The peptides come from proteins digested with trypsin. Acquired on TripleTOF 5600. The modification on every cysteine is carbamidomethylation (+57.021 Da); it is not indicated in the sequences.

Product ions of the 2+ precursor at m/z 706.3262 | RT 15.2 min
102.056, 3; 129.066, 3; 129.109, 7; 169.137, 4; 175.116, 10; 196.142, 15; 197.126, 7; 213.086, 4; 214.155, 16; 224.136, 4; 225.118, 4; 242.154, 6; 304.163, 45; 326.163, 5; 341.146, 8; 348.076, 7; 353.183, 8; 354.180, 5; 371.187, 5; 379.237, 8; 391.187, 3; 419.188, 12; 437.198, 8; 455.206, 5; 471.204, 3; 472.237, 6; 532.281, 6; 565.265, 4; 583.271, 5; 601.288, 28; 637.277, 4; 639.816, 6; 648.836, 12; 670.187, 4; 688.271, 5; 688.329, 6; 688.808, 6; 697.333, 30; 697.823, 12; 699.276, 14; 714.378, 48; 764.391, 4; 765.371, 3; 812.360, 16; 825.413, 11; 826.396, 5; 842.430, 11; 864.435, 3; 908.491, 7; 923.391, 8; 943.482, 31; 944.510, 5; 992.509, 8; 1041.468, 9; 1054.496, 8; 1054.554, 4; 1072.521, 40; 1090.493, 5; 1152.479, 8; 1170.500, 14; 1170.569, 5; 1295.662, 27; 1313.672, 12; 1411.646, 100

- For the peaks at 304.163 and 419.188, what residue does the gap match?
  The gap is 115.025, which matches aspartate (D), residue mass 115.027.

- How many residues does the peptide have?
  Length: 11 residues.

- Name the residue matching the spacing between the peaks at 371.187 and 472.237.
  Peak-to-peak difference 101.050; matches threonine (T), residue mass 101.048.

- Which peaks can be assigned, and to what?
  - y1 +R, 175.12
- y2 +E, 304.16
- y3 +D, 419.19
- y4 +L, 532.28
- y5 +S[+79.9663], 699.28
- y6 +L, 812.36
- y8 +TQ, 1041.47
- y9 +E, 1170.50
- b2 +QI, 242.15
- b3 +E, 371.19
- b4 +T, 472.24
- y5-98, 601.29
- y6-98, 714.38
- y7-98, 842.43
- y7-17, 923.39
- y8-98, 943.48
- y9-98, 1072.52
- y9-18, 1152.48
- b2-18, 224.14
- b3-18, 353.18
- b4-17, 455.21
- b5-17, 583.27
- b9-18, 1090.49
- a2, 214.16
- parent-18(2+), 697.33
- parent-17(2+), 697.82
- parent, 1411.65
- immonium E, 102.06

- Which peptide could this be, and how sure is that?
  QIETQLS[+79.9663]LDER
ID confidence: near certain
Runners-up: none found

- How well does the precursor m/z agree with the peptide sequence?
  By calculation the m/z is 706.3269, which means an error of -1.0 ppm.